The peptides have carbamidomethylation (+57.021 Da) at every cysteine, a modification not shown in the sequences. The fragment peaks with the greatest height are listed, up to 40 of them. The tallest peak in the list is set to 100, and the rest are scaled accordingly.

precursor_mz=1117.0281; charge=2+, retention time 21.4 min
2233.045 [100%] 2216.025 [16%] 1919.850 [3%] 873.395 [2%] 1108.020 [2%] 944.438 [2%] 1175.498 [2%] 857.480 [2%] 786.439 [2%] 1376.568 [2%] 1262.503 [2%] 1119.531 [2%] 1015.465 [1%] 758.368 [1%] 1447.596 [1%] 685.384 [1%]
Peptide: LTVTAAQTANSCAADGN[-17.0265]GIADTK
Confidence: doubtful
Measured neutral mass: 2232.042 Da
Explained peaks: b7 685.384 | y8 758.368 | b8 786.439 | b9 857.480 | y9 873.395 | y10 944.438 | y11 1015.465 | precursor-H2O 2+ 1108.020 | y12 1175.498 | y14 1376.568 | y15 1447.596 | y20 1919.850 | precursor 2233.045

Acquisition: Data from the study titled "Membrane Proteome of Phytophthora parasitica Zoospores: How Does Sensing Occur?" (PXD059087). The sample analysed here came from Phytophthora nicotianae. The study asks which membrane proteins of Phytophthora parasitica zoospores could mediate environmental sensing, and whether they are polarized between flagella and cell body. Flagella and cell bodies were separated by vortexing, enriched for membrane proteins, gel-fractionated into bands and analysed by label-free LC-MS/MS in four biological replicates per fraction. Conditions of this sample: material: zoospore cell body membrane fraction; time: zoospore stage; medium: V8 liquid medium, then 2% water agar for 7 days, zoospores released in water; extract: membrane-enriched (Mem-PER), SDS-PAGE gel band in-gel tryptic digest. Peptides were generated by digestion with trypsin. Measurements were performed with timsTOF Pro as the instrument.